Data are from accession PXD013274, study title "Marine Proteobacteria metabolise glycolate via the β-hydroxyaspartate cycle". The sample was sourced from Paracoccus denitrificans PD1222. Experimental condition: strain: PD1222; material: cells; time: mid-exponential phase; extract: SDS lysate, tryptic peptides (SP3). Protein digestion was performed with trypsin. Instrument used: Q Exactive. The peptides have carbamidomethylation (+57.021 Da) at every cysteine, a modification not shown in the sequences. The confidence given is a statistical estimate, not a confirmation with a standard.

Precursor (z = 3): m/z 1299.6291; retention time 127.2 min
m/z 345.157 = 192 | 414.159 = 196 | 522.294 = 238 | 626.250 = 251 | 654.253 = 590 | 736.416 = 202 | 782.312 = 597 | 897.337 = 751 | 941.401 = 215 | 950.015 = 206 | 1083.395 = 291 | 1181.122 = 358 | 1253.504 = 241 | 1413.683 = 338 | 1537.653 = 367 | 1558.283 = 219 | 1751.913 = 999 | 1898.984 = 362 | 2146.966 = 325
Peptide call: SGDAEGHQDGEGIQGVFQSVFPIKDFNETATLEFVK
Estimated confidence: 0.90
Modified residues: none; Chemical formula: C173H258N44O59; Calculated mass: 3895.8541 Da; Error: +2.9 ppm; Matched intensity: 85%; Backbone bonds with an ion: 11 of 35; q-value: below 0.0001; Source protein: DNA-directed RNA polymerase subunit beta (rpoB, A1B015); Species: Paracoccus denitrificans
Annotated peaks: 522.294: y4, 736.416: y6, 1413.683: y12, 1751.913: y15, 1898.984: y16, 950.015: y16^2, 1558.283: y28^2, 654.253: b7, 782.312: b8, 897.337: b9, 1083.395: b11, 1253.504: b13, 1537.653: b16, 941.401: b19-H2O^2, 626.250: a7